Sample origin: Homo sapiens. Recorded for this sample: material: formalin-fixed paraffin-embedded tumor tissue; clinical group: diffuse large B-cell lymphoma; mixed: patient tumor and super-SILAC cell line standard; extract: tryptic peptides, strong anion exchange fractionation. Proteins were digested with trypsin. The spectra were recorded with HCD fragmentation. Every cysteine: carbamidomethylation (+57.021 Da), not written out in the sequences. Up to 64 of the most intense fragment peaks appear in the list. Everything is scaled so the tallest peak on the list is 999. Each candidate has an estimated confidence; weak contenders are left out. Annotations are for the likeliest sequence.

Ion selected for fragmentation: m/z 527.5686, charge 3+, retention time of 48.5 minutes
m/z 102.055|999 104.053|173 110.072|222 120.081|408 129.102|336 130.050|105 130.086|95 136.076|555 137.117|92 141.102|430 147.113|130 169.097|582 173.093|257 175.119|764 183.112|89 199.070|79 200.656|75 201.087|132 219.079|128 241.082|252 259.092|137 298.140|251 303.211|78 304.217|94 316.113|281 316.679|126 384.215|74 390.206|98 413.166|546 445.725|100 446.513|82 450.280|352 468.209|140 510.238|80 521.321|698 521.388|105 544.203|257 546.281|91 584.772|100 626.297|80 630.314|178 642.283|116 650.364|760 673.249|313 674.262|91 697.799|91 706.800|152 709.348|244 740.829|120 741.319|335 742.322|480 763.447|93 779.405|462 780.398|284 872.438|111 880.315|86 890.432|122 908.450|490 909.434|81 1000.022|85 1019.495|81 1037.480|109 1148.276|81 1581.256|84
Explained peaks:
175.119	y1 +R
303.211	y2 +K
450.280	y3 +F
521.321	y4 +A
650.364	y5 +Q(deam)
779.405	y6 +E
390.206	y6^2
908.450	y7 +E
1037.480	y8 +E
584.772	y9^2 +M
642.283	y10^2 +D
706.800	y11^2 +E
742.322	y12^2 +A
169.097	b2 +PA
298.140	b3 +E
413.166	b4 +D
544.203	b5 +M
673.249	b6 +E
890.432	y7-H2O
445.725	y7-H2O^2
1019.495	y8-H2O
510.238	y8-H2O^2
697.799	y11-H2O^2
141.102	a2
173.093	internal AE-CO
201.087	internal AE
241.082	internal EE-H2O
259.092	internal EE
316.113	internal AED
102.055	imm E
104.053	imm M
120.081	imm F
Shortlist:
#1 PAEDMEEEQ(deam)AFKR | confident
Molecular formula: C66H101N17O26S | Monoisotopic mass: 1579.6824 Da | Precursor error: +1.0 ppm | Neutral mass: 1579.684 Da | Order not fixed by the main ion series: none